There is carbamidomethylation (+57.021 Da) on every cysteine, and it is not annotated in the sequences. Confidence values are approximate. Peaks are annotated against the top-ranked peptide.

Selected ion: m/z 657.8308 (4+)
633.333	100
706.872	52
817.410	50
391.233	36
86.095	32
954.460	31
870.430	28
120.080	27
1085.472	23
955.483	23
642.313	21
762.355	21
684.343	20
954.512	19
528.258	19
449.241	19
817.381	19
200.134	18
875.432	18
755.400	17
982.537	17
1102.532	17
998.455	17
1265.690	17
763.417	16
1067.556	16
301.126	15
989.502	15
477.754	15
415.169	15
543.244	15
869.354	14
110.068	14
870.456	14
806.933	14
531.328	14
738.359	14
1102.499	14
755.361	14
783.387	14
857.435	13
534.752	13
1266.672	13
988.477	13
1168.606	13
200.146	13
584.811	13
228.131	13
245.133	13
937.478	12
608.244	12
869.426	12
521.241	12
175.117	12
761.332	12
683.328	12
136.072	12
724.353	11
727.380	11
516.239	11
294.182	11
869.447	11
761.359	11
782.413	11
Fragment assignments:
y11++: 633.33
y12++: 706.87
y7: 817.41
imm(L/I): 86.10
y8: 954.46
imm(F): 120.08
b9-H2O: 1085.47
b4: 528.26
int TSLF: 449.24
b8-H2O: 998.46
y13++: 763.42
y9: 1067.56
int YHN: 415.17
b9-H2O++: 543.24
y14++: 806.93
y4: 531.33
b6-NH3: 738.36
y15++: 857.44
y10: 1168.61
y10++: 584.81
b2: 228.13
y16++: 937.48
y1: 175.12
Suggested sequence: NLYHNLCTSLFPTIHGNDEVKR
ID confidence: confident, 99%
Modifications: only the fixed ones | Theoretical neutral mass: 2627.2915 Da | Bonds covered: 14 of 21 | From protein: DNA replication licensing factor MCM6 (MCM6, Q14566) | Protein's organism: Homo sapiens

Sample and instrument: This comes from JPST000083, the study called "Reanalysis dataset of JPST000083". This one is from Homo sapiens. Conditions of this sample: strain: 414C2 induced pluripotent stem cell line; material: cells. Protein cleavage by trypsin. Run on TripleTOF 5600.